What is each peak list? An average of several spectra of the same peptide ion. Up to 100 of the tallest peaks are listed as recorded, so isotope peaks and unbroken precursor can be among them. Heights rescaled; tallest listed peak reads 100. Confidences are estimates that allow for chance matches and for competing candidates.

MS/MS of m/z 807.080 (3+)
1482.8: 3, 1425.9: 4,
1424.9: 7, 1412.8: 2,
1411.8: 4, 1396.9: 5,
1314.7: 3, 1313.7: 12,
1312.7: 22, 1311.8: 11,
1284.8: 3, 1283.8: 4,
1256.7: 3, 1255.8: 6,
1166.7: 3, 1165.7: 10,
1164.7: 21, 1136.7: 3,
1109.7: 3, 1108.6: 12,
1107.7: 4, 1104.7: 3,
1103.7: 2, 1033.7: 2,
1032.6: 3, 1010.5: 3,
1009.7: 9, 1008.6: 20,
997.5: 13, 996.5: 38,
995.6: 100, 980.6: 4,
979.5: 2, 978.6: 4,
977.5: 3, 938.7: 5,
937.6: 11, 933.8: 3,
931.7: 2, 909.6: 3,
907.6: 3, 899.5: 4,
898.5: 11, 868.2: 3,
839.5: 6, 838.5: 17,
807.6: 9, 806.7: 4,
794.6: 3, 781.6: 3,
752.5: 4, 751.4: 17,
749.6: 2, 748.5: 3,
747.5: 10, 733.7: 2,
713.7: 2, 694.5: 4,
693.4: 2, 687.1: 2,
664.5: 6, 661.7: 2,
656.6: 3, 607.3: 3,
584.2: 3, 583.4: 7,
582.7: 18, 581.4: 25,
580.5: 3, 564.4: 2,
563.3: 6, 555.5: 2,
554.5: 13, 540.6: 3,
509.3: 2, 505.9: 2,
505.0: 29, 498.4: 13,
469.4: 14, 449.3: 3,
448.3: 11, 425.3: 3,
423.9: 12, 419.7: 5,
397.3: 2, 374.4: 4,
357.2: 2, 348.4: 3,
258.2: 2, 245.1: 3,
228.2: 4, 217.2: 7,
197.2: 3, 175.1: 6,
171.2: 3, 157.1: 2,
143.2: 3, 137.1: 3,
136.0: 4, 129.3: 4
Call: RPVLDPC(cam)VAVGFLPFSTDC(cam)LR
Posterior probability: 99%
Not ruled out: -
Mods: carbamidomethylation on C7 and carbamidomethylation on C19
Monoisotopic mass: 2418.2188 Da
Intensity explained: 67%
Bonds covered: 14 of 20
Fragment ions:
y8: 995.6
y8+i: 996.5
b9²⁺: 505.0
b5: 581.4
y11: 1312.7
b11: 1164.7
b9: 1008.6
b7: 838.5
y6: 751.4
b8²⁺: 469.4
y8²⁺: 498.4
b10²⁺: 554.5
y9: 1108.6
y11+i: 1313.7
y7: 898.5
b12: 1311.8
y3: 448.3
b8: 937.6
b11+i: 1165.7
b9+i: 1009.7
b13: 1424.9
b7+i: 839.5
y1: 175.1
y10: 1255.8
y4: 563.3
y5: 664.5
b8+i: 938.7
b10: 1107.7
y7+i: 899.5
b13+i: 1425.9
y12: 1411.8
y10+i: 1256.7
b12²⁺: 656.6
y9+i: 1109.7
y13: 1482.8
y3+i: 449.3
y12+i: 1412.8

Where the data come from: The material is from Zea mays. Which fragmentation method? HCD. Low-resolution MS/MS; allow 0.5 m/z on fragment masses.